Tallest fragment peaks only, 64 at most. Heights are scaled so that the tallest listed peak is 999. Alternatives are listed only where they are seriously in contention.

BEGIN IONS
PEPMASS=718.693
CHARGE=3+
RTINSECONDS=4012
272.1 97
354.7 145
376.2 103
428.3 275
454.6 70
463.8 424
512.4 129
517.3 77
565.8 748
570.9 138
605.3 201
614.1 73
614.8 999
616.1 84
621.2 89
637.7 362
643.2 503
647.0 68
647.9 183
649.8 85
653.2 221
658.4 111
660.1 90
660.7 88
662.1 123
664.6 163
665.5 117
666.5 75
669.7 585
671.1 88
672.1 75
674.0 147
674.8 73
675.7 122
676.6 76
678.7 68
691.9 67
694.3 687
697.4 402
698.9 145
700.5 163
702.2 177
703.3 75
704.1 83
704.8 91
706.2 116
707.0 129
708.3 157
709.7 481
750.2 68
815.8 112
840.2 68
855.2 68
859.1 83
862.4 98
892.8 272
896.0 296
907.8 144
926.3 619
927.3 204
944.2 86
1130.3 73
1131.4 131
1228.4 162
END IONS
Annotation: 272.1 = y2 | 354.7 = b4^2 | 428.3 = a2 or b5^2 | 463.8 = b6^2 | 512.4 = b7^2 | 517.3 = y10-98^2 | 565.8 = y11-98^2 or y10^2 | 614.8 = y11^2 | 694.3 = b11^2 | 708.3 = b4 | 855.2 = b5 | 892.8 = b15-98^2 | 926.3 = b6 | 927.3 = b6 13C | 1130.3 = y11-98 | 1131.4 = y10 | 1228.4 = y11
Best candidate: [TMT6plex]-LLDHM[Oxidation]APPPVAEQAS[Phospho]PR
Conf.: 0.99
Other contenders: none in contention
Calculated monoisotopic mass: 2153.0543 Da; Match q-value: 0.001; Protein's organism: Mus musculus; Precursor neutral mass: 2153.057 Da; Order not fixed by the main ion series: L1-H4, P8-A11, E12-S15, P16-R17

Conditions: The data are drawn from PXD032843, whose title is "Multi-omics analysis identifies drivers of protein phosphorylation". Sample organism: Mus musculus. Sample conditions: strain: Collaborative Cross strains (mixed in multiplex); material: liver; treatment: fasted 6 hours; extract: Fe-NTA phosphopeptide enrichment; multiplexed samples: male and female mice of 58 Collaborative Cross strains plus pooled reference. Digestion of the proteins employed trypsin. Note that fragmentation was by CID. Expect fragment mass errors of up to 0.5 m/z.